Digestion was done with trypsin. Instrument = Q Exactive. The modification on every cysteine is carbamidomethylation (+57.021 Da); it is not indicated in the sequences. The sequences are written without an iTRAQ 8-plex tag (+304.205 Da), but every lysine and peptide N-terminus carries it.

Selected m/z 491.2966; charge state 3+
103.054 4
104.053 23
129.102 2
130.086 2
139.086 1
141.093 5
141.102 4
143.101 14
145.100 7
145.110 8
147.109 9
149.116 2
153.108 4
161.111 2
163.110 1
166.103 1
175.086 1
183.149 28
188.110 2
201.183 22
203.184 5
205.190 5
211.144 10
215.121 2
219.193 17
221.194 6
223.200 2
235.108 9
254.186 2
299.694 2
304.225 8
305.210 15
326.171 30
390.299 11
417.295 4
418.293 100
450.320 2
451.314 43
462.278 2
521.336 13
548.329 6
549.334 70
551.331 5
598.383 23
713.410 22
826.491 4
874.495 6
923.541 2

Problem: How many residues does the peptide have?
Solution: The peptide has 7 residues.

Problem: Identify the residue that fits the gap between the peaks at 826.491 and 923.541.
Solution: Between the peaks lies a gap of 97.050, matching proline (P), for which the residue mass is 97.053.

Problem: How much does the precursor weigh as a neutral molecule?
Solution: 1470.868 Da, i.e. (m/z − 1.00728) × 3.

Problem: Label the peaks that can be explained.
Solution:
imm. M	104.053
PL-CO internal	183.149
PL internal	211.144
y2 2+	299.694
intact tag	305.210
PLD internal	326.171
a1	390.299
b1	418.293
y1	451.314
y5 2+	462.278
a2	521.336
b2	549.334
y2	598.383
y3	713.410
y4	826.491
b5	874.495
y5	923.541

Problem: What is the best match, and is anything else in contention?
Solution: LMPLDFK
Assignment confidence: 99%
Could also be: -

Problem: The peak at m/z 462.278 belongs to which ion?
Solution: The m/z 462.278 peak is y5 2+, meaning the last 5 residues (PLDFK), charge 2+.

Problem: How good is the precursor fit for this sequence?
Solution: Compared with the calculated m/z (491.2983), the error amounts to -3.4 ppm.